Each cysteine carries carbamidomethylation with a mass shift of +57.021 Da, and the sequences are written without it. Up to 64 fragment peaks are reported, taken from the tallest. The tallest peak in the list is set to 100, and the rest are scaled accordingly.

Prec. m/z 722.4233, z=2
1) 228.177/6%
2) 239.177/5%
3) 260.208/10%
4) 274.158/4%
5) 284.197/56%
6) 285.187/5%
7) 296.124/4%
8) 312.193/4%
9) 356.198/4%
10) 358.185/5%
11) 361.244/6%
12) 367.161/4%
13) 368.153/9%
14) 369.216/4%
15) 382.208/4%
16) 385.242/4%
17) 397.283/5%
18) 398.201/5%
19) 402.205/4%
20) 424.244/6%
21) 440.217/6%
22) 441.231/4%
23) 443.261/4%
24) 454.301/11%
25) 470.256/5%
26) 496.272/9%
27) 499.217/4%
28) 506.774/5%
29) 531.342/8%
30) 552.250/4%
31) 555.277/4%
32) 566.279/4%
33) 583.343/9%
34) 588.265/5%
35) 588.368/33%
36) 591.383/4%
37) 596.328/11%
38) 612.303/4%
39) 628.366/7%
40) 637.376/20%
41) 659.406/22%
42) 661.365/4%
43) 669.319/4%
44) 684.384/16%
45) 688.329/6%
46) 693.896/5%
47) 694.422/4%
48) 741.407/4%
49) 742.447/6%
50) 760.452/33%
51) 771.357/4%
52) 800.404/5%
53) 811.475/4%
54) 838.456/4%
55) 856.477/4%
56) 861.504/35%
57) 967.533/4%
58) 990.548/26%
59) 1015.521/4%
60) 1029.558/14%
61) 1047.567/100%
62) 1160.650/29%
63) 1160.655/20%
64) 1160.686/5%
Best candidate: GIILGETTAGAVTLK - 0.99
Mods: none
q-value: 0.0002
From protein: Outer membrane autotransporter barrel domain protein (Amuc_0687, B2UPY9)
Species: Akkermansia muciniphila
Observed mass: 1442.832 Da
Specificity: one end was not made by the enzyme
Fragment ions: y11 = 1047.567 | b3 = 284.197 | y9 = 861.504 | y8 = 760.452 | y6 = 588.368 | y12 = 1160.650 | y10 = 990.548 | y7 = 659.406 | y13 2+ = 637.376 | b7 = 684.384 | y11-H2O = 1029.558 | b5 = 454.301 | b6 = 583.343 | y5 = 531.342 | y13-H2O 2+ = 628.366 | y3 = 361.244 | y8-H2O = 742.447 | b4 = 397.283 | int(AVTL) = 385.242 | b9-H2O = 838.456 | b9 = 856.477

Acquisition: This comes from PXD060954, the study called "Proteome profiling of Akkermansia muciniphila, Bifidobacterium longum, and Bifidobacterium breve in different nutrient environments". Species sampled: Akkermansia muciniphila ATCC BAA-835. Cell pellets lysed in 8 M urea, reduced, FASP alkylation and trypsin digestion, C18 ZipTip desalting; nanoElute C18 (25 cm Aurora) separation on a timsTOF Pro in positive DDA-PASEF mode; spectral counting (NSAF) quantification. Conditions of this sample: strain: ATCC BAA-835; treatment: monoculture; medium: BHI base medium; material: cell pellet; time: 24 h. The proteins underwent trypsin digestion. Which instrument? timsTOF Pro.